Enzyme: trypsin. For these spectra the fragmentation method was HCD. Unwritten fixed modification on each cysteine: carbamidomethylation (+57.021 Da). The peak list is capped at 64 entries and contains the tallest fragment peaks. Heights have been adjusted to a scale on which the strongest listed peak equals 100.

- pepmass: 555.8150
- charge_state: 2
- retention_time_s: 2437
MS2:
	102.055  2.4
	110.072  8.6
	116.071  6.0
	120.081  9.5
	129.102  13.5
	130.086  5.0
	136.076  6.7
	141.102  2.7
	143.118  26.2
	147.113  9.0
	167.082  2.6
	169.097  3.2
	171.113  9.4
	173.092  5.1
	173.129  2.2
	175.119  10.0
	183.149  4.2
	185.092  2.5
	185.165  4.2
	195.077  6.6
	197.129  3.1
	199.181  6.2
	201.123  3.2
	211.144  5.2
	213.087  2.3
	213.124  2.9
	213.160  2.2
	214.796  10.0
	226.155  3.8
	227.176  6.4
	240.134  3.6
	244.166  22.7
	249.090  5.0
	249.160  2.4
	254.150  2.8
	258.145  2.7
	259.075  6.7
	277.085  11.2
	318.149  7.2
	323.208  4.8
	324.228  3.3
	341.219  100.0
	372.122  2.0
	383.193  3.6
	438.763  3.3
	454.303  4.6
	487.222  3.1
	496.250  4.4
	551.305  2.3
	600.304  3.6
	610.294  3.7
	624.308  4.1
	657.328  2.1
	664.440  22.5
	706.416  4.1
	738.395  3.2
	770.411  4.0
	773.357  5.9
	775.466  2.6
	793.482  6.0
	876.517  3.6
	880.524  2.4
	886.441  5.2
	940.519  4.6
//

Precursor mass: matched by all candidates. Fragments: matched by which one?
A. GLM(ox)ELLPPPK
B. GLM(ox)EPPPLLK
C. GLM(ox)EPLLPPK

C. A count of matched b and y ions gives 9 for A, 6 for B and 11 for C.

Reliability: very strong, 99%
Explained peaks: 341.22 is y3+, 143.12 is a2+, 244.17 is y2+, 664.44 is y6+, 129.10 is y1-H2O+, 277.09 is internal-M(ox)E, 171.11 is b2+, 147.11 is y1+, 318.15 is b3+, 259.08 is internal-M(ox)E-H2O, 227.18 is internal-LL, 199.18 is internal-LL-CO, 793.48 is y7+, 211.14 is internal-PL, 130.09 is y1-NH3+, 249.09 is internal-M(ox)E-CO, 323.21 is y3-H2O+, 940.52 is y8+, 454.30 is y4+, 183.15 is internal-PL-CO, 706.42 is b7-CH4SO+, 770.41 is b7+, 226.16 is y2-H2O+, 383.19 is b4-CH4SO+, 876.52 is y8-CH4SO+, 324.23 is internal-PLL, 487.22 is internal-LM(ox)EP, 254.15 is b3-CH4SO+, 775.47 is y7-H2O+, 102.06 is Imm-E, 657.33 is b6+